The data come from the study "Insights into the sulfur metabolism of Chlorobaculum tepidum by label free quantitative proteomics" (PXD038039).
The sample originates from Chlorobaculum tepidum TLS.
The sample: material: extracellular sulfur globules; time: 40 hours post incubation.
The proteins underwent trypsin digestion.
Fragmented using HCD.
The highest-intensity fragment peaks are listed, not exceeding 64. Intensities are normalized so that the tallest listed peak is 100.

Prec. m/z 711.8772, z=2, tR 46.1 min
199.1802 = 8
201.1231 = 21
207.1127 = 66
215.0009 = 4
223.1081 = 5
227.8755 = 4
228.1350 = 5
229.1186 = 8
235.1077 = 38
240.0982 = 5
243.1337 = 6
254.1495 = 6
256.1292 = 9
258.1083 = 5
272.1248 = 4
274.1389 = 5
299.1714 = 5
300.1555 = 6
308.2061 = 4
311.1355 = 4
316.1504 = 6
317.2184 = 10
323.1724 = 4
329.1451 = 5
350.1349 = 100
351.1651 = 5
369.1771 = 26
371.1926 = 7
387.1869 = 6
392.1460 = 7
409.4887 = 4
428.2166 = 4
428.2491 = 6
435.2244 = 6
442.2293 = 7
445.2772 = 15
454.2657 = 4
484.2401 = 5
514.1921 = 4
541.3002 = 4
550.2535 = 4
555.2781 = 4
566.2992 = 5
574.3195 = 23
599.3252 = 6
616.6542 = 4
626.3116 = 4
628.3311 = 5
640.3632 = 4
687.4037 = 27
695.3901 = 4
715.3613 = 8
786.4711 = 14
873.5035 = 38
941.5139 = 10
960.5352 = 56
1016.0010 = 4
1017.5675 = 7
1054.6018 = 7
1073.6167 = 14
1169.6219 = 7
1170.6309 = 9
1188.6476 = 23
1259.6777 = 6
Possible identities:
1. YADLSSVIEQAVK - 99%
Modified residues: none
Precursor mass error: -0.3 ppm
Bonds covered: 10 of 12
Taxon: Chlorobaculum tepidum
Marked peaks: {"b3": 350.1349, "a2": 207.1127, "y9": 960.5352, "b2": 235.1077, "y8": 873.5035, "y6": 687.4037, "y5": 574.3195, "y11": 1188.6476, "LS internal": 201.1231, "y4": 445.2772, "y7": 786.4711, "y10": 1073.6167, "y3": 317.2184, "SSV-H2O internal": 256.1292, "y11-H2O": 1170.6309, "DL internal": 229.1186, "IEQA internal": 442.2293, "IEQ internal": 371.1926, "DLS internal": 316.1504, "ADLS internal": 387.1869, "IE internal": 243.1337, "y4-NH3": 428.2491, "y12": 1259.6777, "ADL internal": 300.1555, "EQ internal": 258.1083, "EQ-H2O internal": 240.0982, "EQA internal": 329.1451, "SSV internal": 274.1389, "QAV internal": 299.1714, "b5": 550.2535, "EQA-H2O internal": 311.1355, "EQAV internal": 428.2166}